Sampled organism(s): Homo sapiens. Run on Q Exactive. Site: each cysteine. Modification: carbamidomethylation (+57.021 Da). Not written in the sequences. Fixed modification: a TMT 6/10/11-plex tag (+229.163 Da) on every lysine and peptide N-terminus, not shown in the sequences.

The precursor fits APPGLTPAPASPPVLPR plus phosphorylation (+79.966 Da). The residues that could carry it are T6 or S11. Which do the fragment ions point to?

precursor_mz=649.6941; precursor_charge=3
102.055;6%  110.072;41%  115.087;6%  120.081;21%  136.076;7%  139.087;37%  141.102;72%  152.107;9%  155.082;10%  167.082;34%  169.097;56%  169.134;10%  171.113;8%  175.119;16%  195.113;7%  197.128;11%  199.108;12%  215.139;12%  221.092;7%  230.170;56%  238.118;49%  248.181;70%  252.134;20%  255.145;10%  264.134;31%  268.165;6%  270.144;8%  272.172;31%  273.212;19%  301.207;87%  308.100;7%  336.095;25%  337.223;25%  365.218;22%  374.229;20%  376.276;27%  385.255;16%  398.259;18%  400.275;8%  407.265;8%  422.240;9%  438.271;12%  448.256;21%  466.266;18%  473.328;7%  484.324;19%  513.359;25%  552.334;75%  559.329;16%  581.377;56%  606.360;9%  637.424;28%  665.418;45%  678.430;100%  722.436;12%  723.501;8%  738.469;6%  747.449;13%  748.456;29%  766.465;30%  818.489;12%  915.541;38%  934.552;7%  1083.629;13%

Modification at S11 explains b6 at 766.465 and b8 at 934.552; modification at T6 does not. The position is S11, as in APPGLTPAPAS(+79.97)PPVLPR.

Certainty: 0.99
Fragment annotation:
141.102	int. PA-CO
155.082	int. PG
169.097	int. PA
169.134	int. PV-CO
171.113	int. GL
175.119	y1
195.113	int. PP
197.128	int. PV
199.108	int. TP
215.139	int. LT
230.170	intact tag
252.134	int. PPG
255.145	y2-NH3
268.165	int. PGL
270.144	int. TPA
272.172	y2
273.212	a1
301.207	b1
336.095	int. PAS(+79.97)
365.218	int. PPGL
374.229	y7-H3PO4 2+
385.255	y3
398.259	b2
407.265	int. PPVL
466.266	int. PPGLT
484.324	y4
552.334	b4
581.377	y5
637.424	a5
665.418	b5
678.430	y6
738.469	a6
747.449	y7-H3PO4
748.456	b6-H2O
766.465	b6
818.489	y8-H3PO4
915.541	y9-H3PO4
934.552	b8
1083.629	y11-H3PO4